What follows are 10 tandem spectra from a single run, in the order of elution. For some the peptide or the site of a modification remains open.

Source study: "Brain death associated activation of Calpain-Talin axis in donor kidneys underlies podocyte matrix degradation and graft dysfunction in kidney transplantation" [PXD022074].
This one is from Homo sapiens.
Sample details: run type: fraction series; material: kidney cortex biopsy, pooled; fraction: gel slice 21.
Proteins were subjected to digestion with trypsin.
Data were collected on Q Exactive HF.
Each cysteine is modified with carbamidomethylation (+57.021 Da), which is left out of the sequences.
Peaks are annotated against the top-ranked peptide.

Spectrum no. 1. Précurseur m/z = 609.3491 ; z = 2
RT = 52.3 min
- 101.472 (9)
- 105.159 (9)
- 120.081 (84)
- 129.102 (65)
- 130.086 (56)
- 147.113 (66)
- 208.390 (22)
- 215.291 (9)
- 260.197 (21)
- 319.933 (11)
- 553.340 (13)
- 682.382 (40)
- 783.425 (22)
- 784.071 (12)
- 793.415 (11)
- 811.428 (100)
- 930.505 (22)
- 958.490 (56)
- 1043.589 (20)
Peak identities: {"147.113": "y1 +K", "260.197": "y2 +L", "553.340": "b5", "682.382": "b6 +E", "811.428": "b7 +E", "958.490": "b8 +F", "129.102": "y1-H2O", "130.086": "y1-NH3", "793.415": "b7-H2O", "930.505": "a8", "120.081": "imm. F"}
Peptide: [Acetyl]-ARIVAEEFLK
Certainty: 75%
Runners-up: -
Measured neutral mass: 1216.684 Da

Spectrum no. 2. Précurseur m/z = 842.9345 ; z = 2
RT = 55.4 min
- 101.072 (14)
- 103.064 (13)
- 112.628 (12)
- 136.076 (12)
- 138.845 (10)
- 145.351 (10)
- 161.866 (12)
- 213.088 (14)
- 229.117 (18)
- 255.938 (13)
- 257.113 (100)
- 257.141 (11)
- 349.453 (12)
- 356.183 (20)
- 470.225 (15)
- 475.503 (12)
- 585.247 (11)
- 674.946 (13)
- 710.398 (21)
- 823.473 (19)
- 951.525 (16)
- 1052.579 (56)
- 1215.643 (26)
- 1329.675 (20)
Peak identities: {"710.398": "y6", "823.473": "y7 +L", "951.525": "y8 +Q", "1052.579": "y9 +T", "1215.643": "y10 +Y", "1329.675": "y11 +N", "257.113": "b2 +[Delta:H(2)C(2)]-TE", "356.183": "b3 +V", "470.225": "b4 +N", "229.117": "a2", "101.072": "imm. Q", "136.076": "imm. Y"}
Peptide: [Delta:H(2)C(2)]-TEVNYTQLVDLHAR
Certainty: 85%
Runners-up: -
Explained intensity: 70%
Bond coverage: 7 of 13
Measured neutral mass: 1683.854 Da
Stretches of unproven order: T1-E2, V9-R14

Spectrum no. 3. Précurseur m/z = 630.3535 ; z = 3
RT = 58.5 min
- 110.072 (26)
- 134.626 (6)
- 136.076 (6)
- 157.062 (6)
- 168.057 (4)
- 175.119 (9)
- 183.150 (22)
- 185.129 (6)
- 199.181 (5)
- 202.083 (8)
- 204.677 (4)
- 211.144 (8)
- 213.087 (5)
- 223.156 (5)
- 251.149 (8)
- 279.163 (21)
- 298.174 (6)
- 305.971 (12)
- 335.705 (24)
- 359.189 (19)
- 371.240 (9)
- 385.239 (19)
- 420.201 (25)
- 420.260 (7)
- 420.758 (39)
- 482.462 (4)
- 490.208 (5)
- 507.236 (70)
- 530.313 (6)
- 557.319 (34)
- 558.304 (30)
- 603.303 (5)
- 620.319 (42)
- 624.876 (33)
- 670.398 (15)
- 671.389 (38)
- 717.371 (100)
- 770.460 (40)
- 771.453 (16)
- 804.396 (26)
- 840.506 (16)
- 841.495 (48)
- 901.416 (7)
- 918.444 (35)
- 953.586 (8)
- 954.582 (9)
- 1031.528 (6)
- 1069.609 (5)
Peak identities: {"175.119": "y1 +R", "420.201": "y4 +GGM", "507.236": "y5 +S", "620.319": "y6 +L", "717.371": "y7 +P", "359.189": "y7^2+", "804.396": "y8 +S", "918.444": "y9 +N", "1031.528": "y10 +L", "490.208": "y5-NH3", "901.416": "y9-NH3", "420.260": "b4-H2O", "557.319": "b5-H2O", "558.304": "b5-NH3", "279.163": "b5-H2O^2+", "670.398": "b6-H2O", "671.389": "b6-NH3", "335.705": "b6-H2O^2+", "770.460": "b7-NH3", "385.239": "b7-H2O^2+", "840.506": "b8-H2O", "841.495": "b8-NH3", "420.758": "b8-H2O^2+", "953.586": "b9-H2O", "954.582": "b9-NH3", "183.150": "internal PL-CO", "185.129": "internal AL", "202.083": "internal NS", "211.144": "internal PL", "223.156": "internal LH-CO", "251.149": "internal LH", "298.174": "internal SPL", "110.072": "imm. H"}
Peptide: QPVLHLVALNSPLSGGMR
Certainty: 90%
Runners-up: -
Explained intensity: 86%
Bond coverage: 8 of 17
Measured neutral mass: 1888.039 Da
Specificity: one end was not made by the enzyme
Stretches of unproven order: Q1-A8, G15-M17

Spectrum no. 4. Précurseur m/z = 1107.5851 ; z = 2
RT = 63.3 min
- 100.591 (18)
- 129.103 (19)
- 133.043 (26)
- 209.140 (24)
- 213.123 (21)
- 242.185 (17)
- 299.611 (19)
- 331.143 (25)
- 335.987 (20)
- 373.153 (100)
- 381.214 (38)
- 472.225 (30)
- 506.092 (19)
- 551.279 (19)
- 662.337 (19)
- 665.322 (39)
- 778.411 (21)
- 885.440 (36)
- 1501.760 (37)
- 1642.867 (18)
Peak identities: {"551.279": "y4", "665.322": "y5 +N", "778.411": "y6 +I", "1501.760": "y14", "213.123": "b2 +[Acetyl]-AV", "373.153": "b3 +C", "472.225": "b4 +V", "885.440": "b8", "662.337": "b13^2+", "129.103": "y1-H2O", "242.185": "internal LK", "133.043": "imm. C(cam)"}
Peptide: [Acetyl]-AVCVLKGDGPVQGIINFEQK
Certainty: 35%
Runners-up: -
Measured neutral mass: 2213.156 Da

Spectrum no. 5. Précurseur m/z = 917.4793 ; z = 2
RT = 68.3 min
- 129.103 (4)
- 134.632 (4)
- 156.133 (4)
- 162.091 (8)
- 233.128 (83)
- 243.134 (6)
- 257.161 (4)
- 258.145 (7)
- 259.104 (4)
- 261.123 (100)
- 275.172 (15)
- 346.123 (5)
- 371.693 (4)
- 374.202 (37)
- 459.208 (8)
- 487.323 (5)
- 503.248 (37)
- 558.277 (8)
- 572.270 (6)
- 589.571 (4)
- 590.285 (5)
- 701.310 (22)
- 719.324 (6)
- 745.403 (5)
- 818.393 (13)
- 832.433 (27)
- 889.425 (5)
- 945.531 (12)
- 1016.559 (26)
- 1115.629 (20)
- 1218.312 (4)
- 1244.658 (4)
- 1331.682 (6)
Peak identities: {"275.172": "y2 +QK", "487.323": "y4 +LV", "745.403": "y6 +EE", "832.433": "y7 +S", "945.531": "y8 +I", "1016.559": "y9 +A", "1115.629": "y10 +V", "1244.658": "y11 +E", "1331.682": "y12 +S", "261.123": "b2 +[Delta:H(2)C(2)]-AY", "374.202": "b3 +L", "503.248": "b4 +E", "590.285": "b5 +S", "719.324": "b6 +E", "818.393": "b7 +V", "889.425": "b8 +A", "129.103": "y1-H2O", "257.161": "y2-H2O", "258.145": "y2-NH3", "572.270": "b5-H2O", "701.310": "b6-H2O", "233.128": "a2", "243.134": "internal LE", "346.123": "internal ESE", "459.208": "internal LESE"}
Peptide: [Delta:H(2)C(2)]-AYLESEVAISEELVQK
Certainty: 90%
Runners-up: -
Explained intensity: 92%
Bond coverage: 11 of 15
Measured neutral mass: 1832.944 Da
Stretches of unproven order: A1-Y2, L13-V14, Q15-K16

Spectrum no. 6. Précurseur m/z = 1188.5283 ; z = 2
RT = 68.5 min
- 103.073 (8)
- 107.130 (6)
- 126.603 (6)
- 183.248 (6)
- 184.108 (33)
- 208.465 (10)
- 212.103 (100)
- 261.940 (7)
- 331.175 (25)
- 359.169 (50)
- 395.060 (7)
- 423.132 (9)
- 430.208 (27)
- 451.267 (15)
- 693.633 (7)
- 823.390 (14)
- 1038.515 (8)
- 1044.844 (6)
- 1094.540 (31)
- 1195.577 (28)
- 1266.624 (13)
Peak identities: {"451.267": "y3 +YLR", "823.390": "y6 +QED", "1094.540": "y9 +GTI", "1195.577": "y10 +T", "1266.624": "y11 +A", "212.103": "b2 +[Delta:H(2)C(2)]-NA", "359.169": "b3 +F", "430.208": "b4 +A", "184.108": "a2", "331.175": "a3", "423.132": "internal CFD"}
Peptide: [Delta:H(2)C(2)]-NAFACFDEEATGTIQEDYLR
Certainty: 40%
Runners-up: -
Measured neutral mass: 2375.042 Da

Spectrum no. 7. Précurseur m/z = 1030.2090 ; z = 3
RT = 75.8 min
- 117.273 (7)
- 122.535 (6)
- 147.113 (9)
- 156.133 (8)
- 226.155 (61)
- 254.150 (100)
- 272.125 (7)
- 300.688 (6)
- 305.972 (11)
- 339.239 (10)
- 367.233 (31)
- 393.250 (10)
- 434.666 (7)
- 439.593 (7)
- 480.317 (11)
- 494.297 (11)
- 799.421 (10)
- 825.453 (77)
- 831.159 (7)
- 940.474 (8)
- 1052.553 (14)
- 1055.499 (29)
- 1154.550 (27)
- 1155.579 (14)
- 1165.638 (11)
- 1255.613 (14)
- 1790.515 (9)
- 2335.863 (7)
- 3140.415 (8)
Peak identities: {"147.113": "y1 +K", "393.250": "y3 +FV", "494.297": "y4 +T", "825.453": "y7 +PYA", "940.474": "y8 +D", "1055.499": "y9 +D", "1154.550": "y10 +V", "1255.613": "y11 +T", "254.150": "b2 +[Delta:H(2)C(2)]-NI", "367.233": "b3 +I", "480.317": "b4 +L", "1052.553": "b9", "1165.638": "b10 +I", "226.155": "a2", "339.239": "a3", "272.125": "internal VGD"}
Peptide: [Delta:H(2)C(2)]-NIILEEGKEILVGDVGQTVDDPYATFVK
Certainty: 40%
Runners-up: -
Measured neutral mass: 3087.605 Da

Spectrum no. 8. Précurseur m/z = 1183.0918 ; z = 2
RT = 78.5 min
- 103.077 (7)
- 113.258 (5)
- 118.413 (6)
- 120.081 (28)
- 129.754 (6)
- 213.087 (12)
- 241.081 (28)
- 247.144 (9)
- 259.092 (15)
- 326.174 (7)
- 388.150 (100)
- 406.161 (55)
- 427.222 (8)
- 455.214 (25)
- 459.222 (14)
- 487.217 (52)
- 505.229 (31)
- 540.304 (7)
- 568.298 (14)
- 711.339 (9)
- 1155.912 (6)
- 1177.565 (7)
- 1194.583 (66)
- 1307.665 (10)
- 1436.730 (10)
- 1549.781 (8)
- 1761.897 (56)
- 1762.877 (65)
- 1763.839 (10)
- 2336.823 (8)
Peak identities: {"711.339": "y6", "1194.583": "y10", "1307.665": "y11 +L", "1436.730": "y12 +E", "1549.781": "y13 +L", "1761.897": "y15 +PD", "259.092": "b2 +[Acetyl]-SE", "406.161": "b3 +F", "505.229": "b4 +V", "1177.565": "y10-NH3", "241.081": "b2-H2O", "388.150": "b3-H2O", "487.217": "b4-H2O", "213.087": "internal PD", "247.144": "internal FV", "455.214": "internal PDLE", "568.298": "internal PDLEL", "120.081": "imm. F"}
Peptide: [Acetyl]-SEFVVPDLELPSWLTTGNYR
Certainty: 35%
Runners-up: -
Measured neutral mass: 2364.169 Da

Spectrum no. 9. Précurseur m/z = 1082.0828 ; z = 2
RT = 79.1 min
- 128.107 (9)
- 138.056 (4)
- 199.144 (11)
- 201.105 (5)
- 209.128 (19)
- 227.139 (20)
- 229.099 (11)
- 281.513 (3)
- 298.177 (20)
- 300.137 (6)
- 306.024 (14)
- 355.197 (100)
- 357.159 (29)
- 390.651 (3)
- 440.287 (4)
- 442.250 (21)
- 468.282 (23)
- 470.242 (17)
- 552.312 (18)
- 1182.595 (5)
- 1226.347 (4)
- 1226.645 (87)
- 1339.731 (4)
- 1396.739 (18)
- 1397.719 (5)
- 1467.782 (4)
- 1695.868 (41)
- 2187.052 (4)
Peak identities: {"552.312": "y4", "1226.645": "y10", "1339.731": "y11 +I", "1396.739": "y12 +G", "1467.782": "y13 +A", "1695.868": "y15 +PM", "227.139": "b2 +[Acetyl]-IA", "298.177": "b3 +A", "355.197": "b4 +G", "468.282": "b5 +L", "209.128": "b2-H2O", "128.107": "a1", "199.144": "a2", "440.287": "a5", "201.105": "internal PM-CO", "229.099": "internal PM", "300.137": "internal PMA", "357.159": "internal PMAG", "470.242": "internal PMAGI"}
Peptide: [Acetyl]-IAAGLPMAGIPFLTTDLTYR
Certainty: 40%
Runners-up: -
Measured neutral mass: 2162.151 Da

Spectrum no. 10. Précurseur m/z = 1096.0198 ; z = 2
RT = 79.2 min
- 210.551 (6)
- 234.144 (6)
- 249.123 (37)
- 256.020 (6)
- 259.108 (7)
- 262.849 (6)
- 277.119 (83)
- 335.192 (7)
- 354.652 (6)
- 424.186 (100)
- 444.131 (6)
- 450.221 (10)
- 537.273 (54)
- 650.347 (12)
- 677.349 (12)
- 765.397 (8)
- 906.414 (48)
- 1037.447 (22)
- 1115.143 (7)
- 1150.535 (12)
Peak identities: {"234.144": "y2 +SK", "335.192": "y3 +T", "450.221": "y4 +D", "677.349": "y6 +VQ", "906.414": "y9 +GGD", "1037.447": "y10 +M", "1150.535": "y11 +L", "277.119": "b2 +[Acetyl]-AY", "424.186": "b3 +F", "537.273": "b4 +I", "650.347": "b5 +L", "765.397": "b6 +D", "259.108": "b2-H2O", "249.123": "a2"}
Peptide: [Acetyl]-AYFILDEFLMGGDVQDTSK
Certainty: 90%
Runners-up: -
Explained intensity: 92%
Bond coverage: 12 of 18
Measured neutral mass: 2190.025 Da
Stretches of unproven order: A1-Y2, E7-F8, G11-D13, V14-Q15, S18-K19